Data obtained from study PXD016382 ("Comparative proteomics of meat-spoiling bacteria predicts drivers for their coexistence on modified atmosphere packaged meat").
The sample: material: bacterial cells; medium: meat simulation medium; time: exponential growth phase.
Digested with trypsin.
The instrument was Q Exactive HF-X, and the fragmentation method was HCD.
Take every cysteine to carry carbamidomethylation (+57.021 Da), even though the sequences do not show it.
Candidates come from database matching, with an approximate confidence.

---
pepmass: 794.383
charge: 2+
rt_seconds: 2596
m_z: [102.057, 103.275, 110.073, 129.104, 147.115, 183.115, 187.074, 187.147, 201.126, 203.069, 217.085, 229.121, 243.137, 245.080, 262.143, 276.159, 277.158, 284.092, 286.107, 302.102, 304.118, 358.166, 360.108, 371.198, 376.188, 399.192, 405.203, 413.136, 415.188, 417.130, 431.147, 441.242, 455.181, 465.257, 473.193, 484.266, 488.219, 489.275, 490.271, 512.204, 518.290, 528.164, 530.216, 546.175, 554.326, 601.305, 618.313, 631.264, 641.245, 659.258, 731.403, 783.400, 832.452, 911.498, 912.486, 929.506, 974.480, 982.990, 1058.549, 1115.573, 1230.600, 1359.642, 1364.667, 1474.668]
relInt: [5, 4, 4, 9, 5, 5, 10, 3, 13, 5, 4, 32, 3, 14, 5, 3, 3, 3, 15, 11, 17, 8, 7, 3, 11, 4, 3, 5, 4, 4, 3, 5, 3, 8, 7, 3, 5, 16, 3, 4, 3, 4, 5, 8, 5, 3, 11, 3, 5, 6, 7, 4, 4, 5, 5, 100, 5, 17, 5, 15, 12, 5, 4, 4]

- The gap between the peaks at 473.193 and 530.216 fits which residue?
  The separation is 57.023, consistent with glycine (G) at residue mass 57.021.

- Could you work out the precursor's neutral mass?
  First m/z − 1.00728, then × 2: 1586.751 Da.

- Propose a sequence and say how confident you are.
  LDEN[Deamidated]GEPTLELNDK (confidence 99%)

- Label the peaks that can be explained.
  147.12,y1
262.14,y2
376.19,y3
489.28,y4
618.31,y5
731.40,y6
832.45,y7
929.51,y8
465.26,y8++
1058.55,y9
1115.57,y10
1230.60,y11
1359.64,y12
1474.67,y13
229.12,b2
358.17,b3
473.19,b4
530.22,b5
659.26,b6
129.10,y1-H2O
911.50,y8-H2O
912.49,y8-NH3
455.18,b4-H2O
512.20,b5-H2O
641.25,b6-H2O
201.13,a2
631.26,a6
187.07,internal GE
217.09,internal DE-CO
243.14,internal LE
245.08,internal DE
284.09,internal EN[Deamidated]G-H2O
302.10,internal EN[Deamidated]G
360.11,internal DEN[Deamidated]
417.13,internal DEN[Deamidated]G
431.15,internal EN[Deamidated]GE
441.24,internal EPTL
554.33,internal PTLEL
102.06,immonium E

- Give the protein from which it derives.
  Glutamine synthetase (glnA, A0AAW9JX88, Carnobacterium maltaromaticum), residues 140 to 153.

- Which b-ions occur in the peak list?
  b2, b3, b4, b5 and b6.